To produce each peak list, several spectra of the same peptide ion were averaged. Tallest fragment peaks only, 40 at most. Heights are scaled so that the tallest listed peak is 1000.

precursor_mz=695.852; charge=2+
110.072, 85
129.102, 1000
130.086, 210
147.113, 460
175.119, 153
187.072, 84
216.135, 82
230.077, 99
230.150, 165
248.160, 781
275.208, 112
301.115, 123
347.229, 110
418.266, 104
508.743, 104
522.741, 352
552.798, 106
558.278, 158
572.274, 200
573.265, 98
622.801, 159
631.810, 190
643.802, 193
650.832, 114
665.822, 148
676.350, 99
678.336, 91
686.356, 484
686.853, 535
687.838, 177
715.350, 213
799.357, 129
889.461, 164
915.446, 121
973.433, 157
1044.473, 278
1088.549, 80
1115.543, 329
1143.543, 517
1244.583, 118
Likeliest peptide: WRKEDEEAVTK [confident]
Formula: C60H95N17O21 | Matched intensity: 59% | Bond coverage: 5 of 10 | Protein match: Ferric enterobactin transport ATP-binding protein FepC (fepC, P23878) | Residues the ladder does not order: W1-D5
Peaks accounted for:
mz,ion
129.102,y1-H2O
130.086,y1-NH3
147.113,y1
230.150,y2-H2O
248.160,y2
347.229,y3
418.266,y4
522.741,b8++
572.274,b9++
622.801,b10++
676.350,y6
715.350,b5
973.433,b7
1044.473,b8
1115.543,a9
1143.543,b9
1244.583,b10

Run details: Derived from Escherichia coli. Fragmentation by HCD.